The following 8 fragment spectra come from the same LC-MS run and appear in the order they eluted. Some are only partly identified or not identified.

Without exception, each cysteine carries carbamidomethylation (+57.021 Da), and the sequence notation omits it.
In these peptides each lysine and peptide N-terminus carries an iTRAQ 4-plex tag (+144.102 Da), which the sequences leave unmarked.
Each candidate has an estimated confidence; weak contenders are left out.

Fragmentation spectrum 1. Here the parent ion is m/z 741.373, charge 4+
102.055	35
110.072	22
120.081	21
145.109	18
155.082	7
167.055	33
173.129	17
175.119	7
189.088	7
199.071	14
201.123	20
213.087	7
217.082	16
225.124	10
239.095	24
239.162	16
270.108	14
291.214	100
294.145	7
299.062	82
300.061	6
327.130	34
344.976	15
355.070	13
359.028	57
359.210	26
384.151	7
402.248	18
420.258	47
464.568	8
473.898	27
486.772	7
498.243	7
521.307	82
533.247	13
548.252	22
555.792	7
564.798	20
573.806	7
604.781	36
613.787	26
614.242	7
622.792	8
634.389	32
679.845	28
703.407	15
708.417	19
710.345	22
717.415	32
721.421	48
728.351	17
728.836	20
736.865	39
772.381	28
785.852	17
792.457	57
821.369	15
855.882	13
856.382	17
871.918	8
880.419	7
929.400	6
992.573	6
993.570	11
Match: S[Phospho]SKGSPTGSSPN[Deamidated]NASELSLASLTEK
P(correct): 85%
Other candidates: S[Phospho]SKGSPTGSSPNN[Deamidated]ASELSLASLTEK (prob. 5%)
Modifications: phosphorylation on S1 and deamidation on N12
Order not shown by the fragments: S1-G4, S5-S10, P11-N12, S15-E16, S18-L19
Fragment ions for the first candidate:
| m/z | ion |
|---|---|
| 102.06 | imm. E |
| 145.11 | tag ion |
| 173.13 | internal LS-CO |
| 189.09 | internal SE-CO |
| 199.07 | internal SE-H2O |
| 201.12 | internal LS |
| 213.09 | internal PN[Deamidated] |
| 217.08 | internal SE |
| 291.21 | y1 |
| 327.13 | internal PN[Deamidated]N |
| 359.21 | b5-H3PO4^2 |
| 402.25 | y2-H2O |
| 420.26 | y2 |
| 486.77 | b8-H3PO4^2 |
| 498.24 | b7-H2O^2 |
| 521.31 | y3 |
| 573.81 | b10-H3PO4^2 |
| 613.79 | b10-H2O^2 |
| 614.24 | internal PN[Deamidated]NASE |
| 622.79 | b10^2 |
| 634.39 | y4 |
| 679.85 | b12-H3PO4^2 |
| 703.41 | y5-H2O |
| 710.35 | b4-H2O |
| 717.42 | b5-H3PO4 |
| 721.42 | y5 |
| 728.35 | b4 |
| 728.84 | b12^2 |
| 736.87 | precursor-H2O^4 |
| 772.38 | b14-H3PO4^2 |
| 785.85 | b13^2 |
| 792.46 | y6 |
| 821.37 | b14^2 |
| 855.88 | b15-H2O^2 |
| 856.38 | b15-H2O^2 iso1 |
| 880.42 | b16-H3PO4^2 |
| 929.40 | b16^2 |
| 992.57 | y8 |

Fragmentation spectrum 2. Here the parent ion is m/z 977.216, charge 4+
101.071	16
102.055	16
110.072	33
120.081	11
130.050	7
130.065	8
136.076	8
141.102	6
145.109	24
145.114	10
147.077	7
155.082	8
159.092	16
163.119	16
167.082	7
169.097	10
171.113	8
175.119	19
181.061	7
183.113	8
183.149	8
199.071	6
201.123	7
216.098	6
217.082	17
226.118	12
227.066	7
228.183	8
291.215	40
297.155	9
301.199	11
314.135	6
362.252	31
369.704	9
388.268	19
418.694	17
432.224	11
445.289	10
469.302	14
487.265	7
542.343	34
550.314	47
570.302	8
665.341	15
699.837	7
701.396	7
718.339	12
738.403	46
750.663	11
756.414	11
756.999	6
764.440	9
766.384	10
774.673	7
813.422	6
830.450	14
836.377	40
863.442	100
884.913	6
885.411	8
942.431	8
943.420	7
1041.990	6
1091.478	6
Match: RVS[Phospho]GPDPKPGSNCSPAQSALSEVSSVPT[Phospho]N[Deamidated]GMAK
P(correct): 50%
Other candidates: RVS[Phospho]GPDPKPGSNCS[Phospho]PAQSALSEVSSVPTNGMAK selected as M+1 (prob. 5%)
Fragment ions for the first candidate:
| m/z | ion |
|---|---|
| 101.07 | imm. Q |
| 102.06 | imm. E |
| 145.11 | tag ion |
| 291.22 | y1 |
| 297.16 | internal PAQ |
| 362.25 | y2 |
| 369.70 | b6-H3PO4^2 |
| 418.69 | b6^2 |
| 469.30 | b3-H3PO4 |
| 550.31 | y4 |
| 665.34 | y5 |
| 738.40 | b6-H3PO4 |
| 836.38 | b6 |

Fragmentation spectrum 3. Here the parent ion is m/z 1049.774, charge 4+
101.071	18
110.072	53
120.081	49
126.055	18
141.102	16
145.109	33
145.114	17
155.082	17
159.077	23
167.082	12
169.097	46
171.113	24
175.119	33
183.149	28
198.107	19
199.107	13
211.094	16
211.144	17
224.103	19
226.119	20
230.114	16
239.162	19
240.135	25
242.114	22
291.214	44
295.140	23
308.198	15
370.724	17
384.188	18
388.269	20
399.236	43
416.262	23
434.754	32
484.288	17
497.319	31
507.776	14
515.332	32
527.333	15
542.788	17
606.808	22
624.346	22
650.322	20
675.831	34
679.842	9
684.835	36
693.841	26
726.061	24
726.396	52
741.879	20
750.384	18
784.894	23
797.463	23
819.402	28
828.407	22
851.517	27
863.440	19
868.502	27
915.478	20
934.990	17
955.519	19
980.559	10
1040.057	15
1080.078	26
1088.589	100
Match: RPSQSSQVS[Phospho]ESSLSSFTPPLSGINTSESLESNSKK selected as M+1
P(correct): 60%
Other candidates: RPSQSSQVSES[Phospho]SLSSFTPPLSGINTSESLESNSKK selected as M+1 (prob. 25%)
Fragment ions for the first candidate:
| m/z | ion |
|---|---|
| 101.07 | imm. Q |
| 120.08 | imm. F |
| 145.11 | tag ion |
| 291.21 | y1 |
| 308.20 | internal PPL |
| 507.78 | b8^2 |
| 606.81 | b10-H3PO4^2 |
| 650.32 | b11-H3PO4^2 |
| 693.84 | b12-H3PO4^2 |
| 726.06 | y18^3 |
| 726.40 | y18^3 iso1 |
| 750.38 | b13-H3PO4^2 |
| 851.52 | y5 |
| 915.48 | b7 |
| 934.99 | y15^2 |
| 980.56 | y6 |
| 1040.06 | y17^2 |
| 1080.08 | y18-NH3^2 |
| 1088.59 | y18^2 |

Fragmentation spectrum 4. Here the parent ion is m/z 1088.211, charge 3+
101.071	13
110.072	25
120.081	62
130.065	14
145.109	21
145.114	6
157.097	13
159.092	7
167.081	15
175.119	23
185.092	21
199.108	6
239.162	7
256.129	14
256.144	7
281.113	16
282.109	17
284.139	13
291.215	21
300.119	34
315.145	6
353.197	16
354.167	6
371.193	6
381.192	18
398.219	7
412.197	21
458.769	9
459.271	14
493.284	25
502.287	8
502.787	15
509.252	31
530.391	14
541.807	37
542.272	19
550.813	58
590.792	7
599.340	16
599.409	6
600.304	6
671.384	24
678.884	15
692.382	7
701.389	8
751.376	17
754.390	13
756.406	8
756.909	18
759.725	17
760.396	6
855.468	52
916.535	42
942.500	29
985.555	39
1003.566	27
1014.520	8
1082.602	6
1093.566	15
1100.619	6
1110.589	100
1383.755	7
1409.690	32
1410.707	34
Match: LKS[Phospho]TTDSPPWQLEPSDPASPSPSQALR selected as M+2
P(correct): 60%
Other candidates: LKST[Phospho]TDSPPWQLEPSDPASPSPSQALR selected as M+2 (prob. 20%); LKSTT[Phospho]DSPPWQLEPSDPASPSPSQALR selected as M+2 (prob. 15%)
Fragment ions for the first candidate:
| m/z | ion |
|---|---|
| 101.07 | imm. Q |
| 145.11 | tag ion |
| 157.10 | internal SP-CO |
| 159.09 | imm. W |
| 167.08 | internal SP-H2O |
| 175.12 | y1 |
| 185.09 | internal SP |
| 256.13 | internal PAS |
| 256.14 | internal PW-CO |
| 282.11 | internal DSP-H2O |
| 284.14 | internal PW |
| 300.12 | internal DSP |
| 315.15 | internal WQ |
| 371.19 | internal QLE |
| 381.19 | internal PPW |
| 412.20 | internal PWQ |
| 458.77 | b6-H3PO4^2 |
| 459.27 | b6-H3PO4^2 iso1 |
| 502.29 | b7-H3PO4^2 |
| 502.79 | b7-H3PO4^2 iso1 |
| 509.25 | internal PPWQ |
| 530.39 | b2 |
| 542.27 | b7-H2O^2 |
| 550.81 | b8-H3PO4^2 |
| 590.79 | b8-H2O^2 |
| 599.34 | b9-H3PO4^2 |
| 599.41 | b3-H3PO4 |
| 671.38 | y6 |
| 692.38 | b10-H3PO4^2 |
| 751.38 | internal PPWQLE |
| 756.41 | b11-H3PO4^2 |
| 756.91 | b11-H3PO4^2 iso1 |
| 855.47 | y8 |
| 916.54 | b6-H3PO4 |
| 942.50 | y9 |
| 1003.57 | b7-H3PO4 |
| 1014.52 | b6 |
| 1093.57 | y11-NH3 |
| 1100.62 | b8-H3PO4 |
| 1110.59 | y11 |
| 1383.76 | b10-H3PO4 |
| 1409.69 | y14 |

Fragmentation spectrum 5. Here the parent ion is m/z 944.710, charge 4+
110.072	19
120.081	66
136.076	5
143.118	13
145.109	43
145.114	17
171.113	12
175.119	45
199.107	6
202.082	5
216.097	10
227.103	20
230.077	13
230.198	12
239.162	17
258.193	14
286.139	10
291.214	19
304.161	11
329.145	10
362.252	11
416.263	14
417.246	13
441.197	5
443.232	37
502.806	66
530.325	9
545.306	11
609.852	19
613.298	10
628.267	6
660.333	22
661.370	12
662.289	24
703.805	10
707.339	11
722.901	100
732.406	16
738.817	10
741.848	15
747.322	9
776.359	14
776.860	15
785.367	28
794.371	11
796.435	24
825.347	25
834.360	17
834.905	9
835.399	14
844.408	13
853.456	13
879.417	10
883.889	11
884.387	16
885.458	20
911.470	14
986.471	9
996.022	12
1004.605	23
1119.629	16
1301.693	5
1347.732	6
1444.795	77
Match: ISAEDRS[Phospho]PENTSSSVAVDNFPEVDKAMLIER selected as M+1
P(correct): 99%
Modifications: phosphorylation on S7
Order not shown by the fragments: S2-A3, R6-N10, T11-V15, A16-D18
Fragment ions:
| m/z | ion |
|---|---|
| 120.08 | imm. F |
| 143.12 | internal VA-CO |
| 145.11 | tag ion |
| 171.11 | internal VA |
| 175.12 | y1 |
| 199.11 | internal PE-CO |
| 202.08 | internal DN-CO |
| 216.10 | internal NT |
| 227.10 | internal PE |
| 230.08 | internal DN |
| 230.20 | a1 |
| 258.19 | b1 |
| 286.14 | internal AVD |
| 304.16 | y2 |
| 329.15 | internal VDN |
| 416.26 | b3 |
| 417.25 | y3 |
| 441.20 | internal PEVD |
| 443.23 | b7-H3PO4^2 |
| 502.81 | y7^2 |
| 530.33 | y4 |
| 545.31 | b4 |
| 609.85 | y9^2 |
| 613.30 | b10-H3PO4^2 |
| 660.33 | b5 |
| 661.37 | y5 |
| 662.29 | b10^2 |
| 703.81 | b11-H2O^2 |
| 707.34 | b12-H3PO4^2 |
| 722.90 | y11^2 |
| 732.41 | y6 |
| 747.32 | b12-H2O^2 |
| 794.37 | b14-H3PO4^2 |
| 796.44 | y12^2 |
| 834.36 | b14-H2O^2 |
| 853.46 | y13^2 |
| 879.42 | b16-H3PO4^2 |
| 883.89 | b15-H2O^2 |
| 884.39 | b15-NH3^2 |
| 885.46 | b7-H3PO4 |
| 986.47 | b18-H3PO4^2 |
| 996.02 | y16^2 |
| 1004.61 | y7 |
| 1119.63 | y8 |
| 1347.73 | y10 |
| 1444.80 | y11 |

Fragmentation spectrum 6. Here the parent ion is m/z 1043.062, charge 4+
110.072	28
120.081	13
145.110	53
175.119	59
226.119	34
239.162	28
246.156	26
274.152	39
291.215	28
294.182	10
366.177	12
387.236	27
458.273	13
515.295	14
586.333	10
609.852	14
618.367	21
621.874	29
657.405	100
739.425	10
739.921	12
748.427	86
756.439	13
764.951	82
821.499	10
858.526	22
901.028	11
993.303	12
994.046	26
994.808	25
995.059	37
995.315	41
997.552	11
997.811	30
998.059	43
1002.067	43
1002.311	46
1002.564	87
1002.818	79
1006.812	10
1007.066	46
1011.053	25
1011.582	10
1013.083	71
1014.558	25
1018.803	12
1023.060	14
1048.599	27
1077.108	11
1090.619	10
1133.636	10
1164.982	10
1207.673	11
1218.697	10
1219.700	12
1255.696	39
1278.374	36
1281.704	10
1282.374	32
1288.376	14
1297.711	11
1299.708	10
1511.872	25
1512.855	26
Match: ELAGAKVERPSS[Phospho]PFSM[Oxidation]APQASLPPVPPRLDLLQQR selected as M+2
P(correct): 80%
Other candidates: ELAGAKVERPS[Phospho]SPFSM[Oxidation]APQASLPPVPPRLDLLQQR selected as M+2 (prob. 5%)
Fragment ions for the first candidate:
| m/z | ion |
|---|---|
| 120.08 | imm. F |
| 145.11 | tag ion |
| 175.12 | y1 |
| 226.12 | internal PQ |
| 246.16 | a1 |
| 274.15 | b1 |
| 294.18 | internal PPV |
| 387.24 | b2 |
| 458.27 | b3 |
| 515.30 | b4 |
| 586.33 | b5 |
| 609.85 | y10-NH3^2 |
| 618.37 | y10^2 |
| 621.87 | b9^2 |
| 657.41 | y5 |
| 756.44 | y13-NH3^2 |
| 764.95 | y13^2 |
| 821.50 | y14^2 |
| 858.53 | b6 |
| 1013.08 | y18^2 |
| 1048.60 | y19^2 |
| 1218.70 | y10-NH3 |
| 1219.70 | y10-NH3 iso1 |
| 1511.87 | y13-NH3 |

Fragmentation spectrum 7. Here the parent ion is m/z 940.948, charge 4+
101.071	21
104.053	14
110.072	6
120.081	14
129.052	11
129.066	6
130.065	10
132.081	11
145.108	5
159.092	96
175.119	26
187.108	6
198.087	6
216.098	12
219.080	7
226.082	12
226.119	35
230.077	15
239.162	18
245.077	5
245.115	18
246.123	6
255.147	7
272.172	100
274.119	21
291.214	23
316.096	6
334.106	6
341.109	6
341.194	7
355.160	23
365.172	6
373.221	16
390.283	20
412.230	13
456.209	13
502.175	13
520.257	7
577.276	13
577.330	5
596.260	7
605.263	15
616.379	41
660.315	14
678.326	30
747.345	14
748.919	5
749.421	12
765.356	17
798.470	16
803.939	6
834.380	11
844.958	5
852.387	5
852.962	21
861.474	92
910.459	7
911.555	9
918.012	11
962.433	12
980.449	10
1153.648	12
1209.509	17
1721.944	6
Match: VEM[Oxidation]GTSSQNDVDMSWIPQETLNQINKAS[Phospho]PR selected as M+1
P(correct): 99%
Modifications: oxidation on M3 and phosphorylation on S28
Order not shown by the fragments: V1-E2, N9-D10, V11-I16, P17-S28
Fragment ions:
| m/z | ion |
|---|---|
| 101.07 | imm. Q |
| 104.05 | imm. M |
| 145.11 | tag ion |
| 159.09 | imm. W |
| 175.12 | y1 |
| 198.09 | internal SQ-H2O |
| 216.10 | internal SQ |
| 219.08 | internal MS |
| 226.12 | internal PQ |
| 230.08 | internal ND |
| 246.12 | internal SW-CO |
| 255.15 | y2-NH3 |
| 272.17 | y2 |
| 274.12 | internal SW |
| 316.10 | internal EM[Oxidation]G-H2O |
| 334.11 | internal EM[Oxidation]G |
| 341.19 | y3-H3PO4 |
| 355.16 | internal PQE |
| 373.22 | b2 |
| 412.23 | y4-H3PO4 |
| 456.21 | internal PQET |
| 520.26 | b3 |
| 577.28 | b4 |
| 577.33 | y9-H3PO4^2 |
| 660.32 | b5-H2O |
| 678.33 | b5 |
| 747.35 | b6-H2O |
| 748.92 | y12-H3PO4^2 |
| 749.42 | y12-H3PO4^2 iso1 |
| 765.36 | b6 |
| 798.47 | y6-H3PO4 |
| 834.38 | b7-H2O |
| 852.39 | b7 |
| 861.47 | y14-H3PO4^2 |
| 910.46 | y14^2 |
| 911.56 | y7-H3PO4 |
| 918.01 | y15-H3PO4^2 |
| 962.43 | b8-H2O |
| 980.45 | b8 |
| 1153.65 | y9-H3PO4 |
| 1209.51 | b10 |
| 1721.94 | y14-H3PO4 |

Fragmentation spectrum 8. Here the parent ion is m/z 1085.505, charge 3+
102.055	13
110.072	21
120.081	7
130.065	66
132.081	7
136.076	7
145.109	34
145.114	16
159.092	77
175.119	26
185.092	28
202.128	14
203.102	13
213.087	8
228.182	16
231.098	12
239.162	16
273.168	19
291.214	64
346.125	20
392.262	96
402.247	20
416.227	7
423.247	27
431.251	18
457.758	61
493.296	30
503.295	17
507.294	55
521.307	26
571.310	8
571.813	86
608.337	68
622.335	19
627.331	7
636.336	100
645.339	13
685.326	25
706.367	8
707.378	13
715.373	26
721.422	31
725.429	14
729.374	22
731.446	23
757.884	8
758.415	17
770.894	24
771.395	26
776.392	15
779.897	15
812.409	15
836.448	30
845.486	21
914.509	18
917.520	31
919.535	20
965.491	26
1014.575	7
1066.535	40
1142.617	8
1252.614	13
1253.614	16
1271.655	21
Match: GAWKNS[Phospho]VEEWTTEDWTEDLSETK selected as M+1
P(correct): 99%
Modifications: phosphorylation on S6
Order not shown by the fragments: W3-K4, S6-E9, W10-D14
Fragment ions:
| m/z | ion |
|---|---|
| 102.06 | imm. E |
| 145.11 | tag ion |
| 159.09 | imm. W |
| 185.09 | internal TT-H2O |
| 202.13 | b1 |
| 203.10 | internal TT |
| 213.09 | internal TE-H2O |
| 231.10 | internal TE |
| 273.17 | b2 |
| 291.21 | y1 |
| 346.13 | internal TED |
| 392.26 | y2 |
| 423.25 | b5^2 |
| 431.25 | a3 |
| 457.76 | b6-H3PO4^2 |
| 503.30 | y3-H2O |
| 507.29 | b7-H3PO4^2 |
| 521.31 | y3 |
| 571.81 | b8-H3PO4^2 |
| 608.34 | y4 |
| 636.34 | b9-H3PO4^2 |
| 685.33 | b9^2 |
| 721.42 | y5 |
| 729.37 | b10-H3PO4^2 |
| 731.45 | b4 |
| 779.90 | b11-H3PO4^2 |
| 836.45 | y6 |
| 845.49 | b5 |
| 914.51 | b6-H3PO4 |
| 965.49 | y7 |
| 1066.54 | y8 |
| 1142.62 | b8-H3PO4 |
| 1252.61 | y9 |
| 1253.61 | y9 iso1 |
| 1271.66 | b9-H3PO4 |

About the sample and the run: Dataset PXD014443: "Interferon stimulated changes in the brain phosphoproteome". Species sampled: Mus musculus. The study asks how type I interferon (IFN-α) changes protein phosphorylation in the brain. Primary mouse microglia and astrocytes were treated with IFN-α for 0, 5, 15 and 30 min, and cerebella of transgenic GIFN39 mice with brain-targeted IFN-α production were compared with wild-type mice. Conditions were multiplexed with isobaric labels, and peptides were split into phospho-enriched and non-phosphorylated populations with HILIC fractionation. Conditions of this sample: material: primary astrocytes; extract: singly phosphorylated peptides; fraction: 2. The digesting enzyme was trypsin. Instrument used: Q Exactive.